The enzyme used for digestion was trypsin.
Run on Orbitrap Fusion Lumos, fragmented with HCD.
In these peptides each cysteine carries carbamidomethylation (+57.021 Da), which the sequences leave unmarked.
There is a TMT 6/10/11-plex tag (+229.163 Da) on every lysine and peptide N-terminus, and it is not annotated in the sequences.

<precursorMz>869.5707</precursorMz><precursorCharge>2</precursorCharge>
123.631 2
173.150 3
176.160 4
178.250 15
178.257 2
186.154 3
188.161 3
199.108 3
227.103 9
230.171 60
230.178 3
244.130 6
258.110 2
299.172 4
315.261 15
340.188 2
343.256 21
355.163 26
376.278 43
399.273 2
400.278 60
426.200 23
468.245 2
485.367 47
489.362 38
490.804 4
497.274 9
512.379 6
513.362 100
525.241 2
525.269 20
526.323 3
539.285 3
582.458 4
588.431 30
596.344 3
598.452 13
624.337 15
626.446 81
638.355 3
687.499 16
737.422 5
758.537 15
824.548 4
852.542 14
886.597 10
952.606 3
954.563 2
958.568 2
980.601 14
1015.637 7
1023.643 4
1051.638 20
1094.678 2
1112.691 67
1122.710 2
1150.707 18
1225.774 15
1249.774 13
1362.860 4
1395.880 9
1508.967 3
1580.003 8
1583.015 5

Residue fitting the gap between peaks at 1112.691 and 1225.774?
Peak-to-peak difference 113.083; matches leucine or isoleucine (L/I), residue mass 113.084.

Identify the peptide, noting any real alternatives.
LGILPEQAVVIK (confidence 0.99)

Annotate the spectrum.
513.362 b3, 626.446 b4, 1112.691 y8, 400.278 b2, 230.171 cleaved tag, 485.367 a3, 376.278 y1, 489.362 y2, 588.431 y3, 355.163 int. PEQ, 426.200 int. PEQA, 343.256 b1, 525.269 int. PEQAV, 1051.638 b8, 1150.707 b9, 687.499 y4, 315.261 a1, 624.337 int. PEQAVV, 758.537 y5, 1225.774 y9, 980.601 b7, 852.542 b6, 598.452 a4, 1249.774 b10, 886.597 y6, 1395.880 y11, 227.103 int. PE, 1015.637 y7, 824.548 a6, 1362.860 b11, 1023.643 a8, 299.172 int. QAV, 952.606 a7, 199.108 int. PE-CO, 1122.710 a9, 340.188 int. LPE, 258.110 int. EQ, 468.245 int. LPEQ, 1094.678 y8-H2O

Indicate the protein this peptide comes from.
Phosphoglucomutase (Dhaf_2815, B8FXC0), residues 342 to 353.

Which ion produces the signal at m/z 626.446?
It is b4 at m/z 626.446: the first 4 residues (LGIL), charge 1+.